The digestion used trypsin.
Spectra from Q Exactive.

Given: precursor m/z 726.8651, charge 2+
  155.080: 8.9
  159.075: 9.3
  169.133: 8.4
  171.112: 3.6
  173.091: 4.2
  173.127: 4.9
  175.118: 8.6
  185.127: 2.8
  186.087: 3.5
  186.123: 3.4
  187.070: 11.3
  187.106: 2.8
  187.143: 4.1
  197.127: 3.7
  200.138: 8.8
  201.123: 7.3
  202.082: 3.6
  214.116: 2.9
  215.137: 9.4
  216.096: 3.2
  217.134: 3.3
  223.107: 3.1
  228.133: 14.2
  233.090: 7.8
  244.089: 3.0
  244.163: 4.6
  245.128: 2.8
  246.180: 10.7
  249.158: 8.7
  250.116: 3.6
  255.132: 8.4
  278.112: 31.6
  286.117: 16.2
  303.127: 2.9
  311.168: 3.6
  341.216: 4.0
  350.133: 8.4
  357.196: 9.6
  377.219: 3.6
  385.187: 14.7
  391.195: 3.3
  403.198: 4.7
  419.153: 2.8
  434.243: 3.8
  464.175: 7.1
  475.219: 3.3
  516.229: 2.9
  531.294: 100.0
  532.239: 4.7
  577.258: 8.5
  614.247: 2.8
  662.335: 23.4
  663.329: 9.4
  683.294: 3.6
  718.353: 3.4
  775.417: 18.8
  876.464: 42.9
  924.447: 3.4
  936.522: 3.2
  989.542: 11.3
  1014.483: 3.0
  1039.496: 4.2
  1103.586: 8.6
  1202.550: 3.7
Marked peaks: 246.180 (y2 +VK); 377.219 (y3 +M); 434.243 (y4 +G); 531.294 (y5 +P); 662.335 (y6 +M); 775.417 (y7 +L); 876.464 (y8 +T); 989.542 (y9 +L); 1103.586 (y10 +N); 187.070 (b2 +GE); 350.133 (b3 +Y); 464.175 (b4 +N); 577.258 (b5 +L); 159.075 (a2); 718.353 (p-17^2); 155.080 (internal PG); 187.143 (internal LT-28); 197.127 (internal LT-18); 200.138 (internal NL-28); 215.137 (internal LT); 228.133 (internal NL); 250.116 (internal YN-28); 278.112 (internal YN); 385.187 (internal PGMV); 391.195 (internal YNL)
Sequence: GEYNLTLMPGMVK
How sure: 0.99
Other contenders: none found
Mods: none
Share of listed intensity explained: 66%
Cleavages seen: 10 of 12
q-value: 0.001
Observed mass: 1451.716 Da